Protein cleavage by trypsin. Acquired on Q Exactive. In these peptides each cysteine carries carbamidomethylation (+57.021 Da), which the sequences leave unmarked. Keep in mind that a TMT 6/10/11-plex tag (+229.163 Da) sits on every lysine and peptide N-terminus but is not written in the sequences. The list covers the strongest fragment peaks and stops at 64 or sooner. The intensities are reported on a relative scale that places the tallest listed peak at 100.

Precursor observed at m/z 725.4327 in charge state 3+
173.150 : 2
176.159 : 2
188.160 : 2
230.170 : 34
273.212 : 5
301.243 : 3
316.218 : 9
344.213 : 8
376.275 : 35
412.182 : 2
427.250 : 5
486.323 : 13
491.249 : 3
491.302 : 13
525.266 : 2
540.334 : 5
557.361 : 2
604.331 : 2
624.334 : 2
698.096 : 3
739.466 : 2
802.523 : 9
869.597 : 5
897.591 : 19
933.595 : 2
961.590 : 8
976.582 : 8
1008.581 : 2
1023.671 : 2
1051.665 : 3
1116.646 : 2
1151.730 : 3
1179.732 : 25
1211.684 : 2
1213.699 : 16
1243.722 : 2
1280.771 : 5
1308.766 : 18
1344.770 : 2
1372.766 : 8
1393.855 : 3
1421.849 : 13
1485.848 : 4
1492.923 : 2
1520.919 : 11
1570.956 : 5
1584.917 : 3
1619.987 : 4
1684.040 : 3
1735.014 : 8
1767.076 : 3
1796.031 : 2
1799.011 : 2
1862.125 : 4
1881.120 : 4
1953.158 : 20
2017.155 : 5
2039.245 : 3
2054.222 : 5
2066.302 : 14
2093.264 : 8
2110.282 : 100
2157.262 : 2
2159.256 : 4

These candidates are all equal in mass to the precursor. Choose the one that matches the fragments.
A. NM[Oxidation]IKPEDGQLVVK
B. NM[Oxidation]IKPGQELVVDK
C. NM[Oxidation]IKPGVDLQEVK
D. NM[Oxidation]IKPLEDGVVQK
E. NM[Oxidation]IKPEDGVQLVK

Best fit: B
Count the b and y ions that match: 10 for A, 16 for B, 10 for C, 10 for D and 10 for E.

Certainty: 0.99
Annotation: 230.170 intact tag; 316.218 a1; 344.213 b1; 376.275 y1; 412.182 internal PGQE; 427.250 b2-64; 491.249 b2; 491.302 y2; 525.266 internal PGQEL; 540.334 b3-64; 604.331 b3; 624.334 internal PGQELV; 802.523 y5; 897.591 b4-64; 933.595 a4; 961.590 b4; 1051.665 b6-64; 1116.646 y8; 1179.732 b7-64; 1213.699 y9; 1243.722 b7; 1308.766 b8-64; 1344.770 a8; 1372.766 b8; 1421.849 b9-64; 1485.848 b9; 1520.919 b10-64; 1570.956 y10; 1584.917 b10; 1619.987 b11-64; 1684.040 y11; 1735.014 b12-64; 1767.076 y12-64; 1799.011 b12